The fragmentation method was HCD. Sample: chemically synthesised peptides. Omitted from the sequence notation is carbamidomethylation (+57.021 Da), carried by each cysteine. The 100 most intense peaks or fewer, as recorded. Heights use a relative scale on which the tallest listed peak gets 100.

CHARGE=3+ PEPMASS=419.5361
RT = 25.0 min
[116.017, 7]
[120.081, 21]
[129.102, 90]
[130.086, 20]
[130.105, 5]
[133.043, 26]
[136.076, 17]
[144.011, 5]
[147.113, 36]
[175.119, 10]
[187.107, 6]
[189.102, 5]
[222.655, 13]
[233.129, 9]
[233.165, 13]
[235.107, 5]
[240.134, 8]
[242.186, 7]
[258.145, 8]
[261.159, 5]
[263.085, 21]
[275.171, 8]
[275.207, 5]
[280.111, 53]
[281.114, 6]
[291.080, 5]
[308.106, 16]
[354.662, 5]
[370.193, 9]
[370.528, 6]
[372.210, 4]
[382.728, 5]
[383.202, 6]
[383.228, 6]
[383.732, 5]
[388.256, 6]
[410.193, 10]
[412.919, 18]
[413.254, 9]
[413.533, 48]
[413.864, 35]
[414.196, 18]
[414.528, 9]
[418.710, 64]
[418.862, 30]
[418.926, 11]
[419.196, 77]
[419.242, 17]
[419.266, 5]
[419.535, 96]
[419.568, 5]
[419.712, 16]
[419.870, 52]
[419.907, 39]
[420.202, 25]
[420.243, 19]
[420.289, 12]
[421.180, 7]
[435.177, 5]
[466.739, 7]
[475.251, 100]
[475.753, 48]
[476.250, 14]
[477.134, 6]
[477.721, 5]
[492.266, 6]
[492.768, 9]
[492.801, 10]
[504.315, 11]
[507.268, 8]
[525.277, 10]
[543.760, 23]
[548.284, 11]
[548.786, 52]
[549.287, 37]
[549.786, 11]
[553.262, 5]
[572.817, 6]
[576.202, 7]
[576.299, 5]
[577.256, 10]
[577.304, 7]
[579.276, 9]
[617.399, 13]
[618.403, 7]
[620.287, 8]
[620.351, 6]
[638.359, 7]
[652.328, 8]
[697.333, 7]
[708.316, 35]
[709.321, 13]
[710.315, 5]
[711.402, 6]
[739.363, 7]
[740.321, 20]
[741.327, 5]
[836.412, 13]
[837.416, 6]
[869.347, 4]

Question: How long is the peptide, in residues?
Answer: 9 residues.

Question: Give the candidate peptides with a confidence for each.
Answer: CFIKCCLQK
Probability correct: 99%

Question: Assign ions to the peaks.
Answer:
120.081	imm F
129.102	y1-H2O
130.086	y1-NH3
130.105	y1-H2O M+1
133.043	a1
147.113	y1
233.165	int(FI-CO)
242.186	int(IK)
258.145	y2-NH3
261.159	int(FI)
275.171	y2
280.111	a2
281.114	a2 M+1
308.106	b2
354.662	y5++
388.256	y3
410.193	y6-NH3++
413.533	prec-H2O+++
413.864	prec-H2O+++ M+1
414.196	prec-H2O+++ M+2
414.528	prec-H2O+++ M+3
419.535	prec+++
419.870	prec+++ M+1
420.202	prec+++ M+2
435.177	b6++
466.739	y7-NH3++
475.251	y7++
475.753	y7++ M+1
476.250	y7++ M+2
548.284	y4
548.786	y8++
549.287	int(FIKC)
708.316	y5
709.321	y5 M+1
836.412	y6
837.416	y6 M+1
869.347	b6

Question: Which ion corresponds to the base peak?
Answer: m/z 475.251 is assigned as y7++, that is, the last 7 residues (IKCCLQK), charge 2+.

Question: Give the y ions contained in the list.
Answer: y1, y2, y3, y4, y5, y6, y7 and y8.

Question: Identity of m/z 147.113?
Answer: At m/z 147.113 the ion is y1, which denotes the last residue (K), charge 1+.

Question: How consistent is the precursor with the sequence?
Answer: -0.9 ppm, based on a calculated m/z of 419.5365.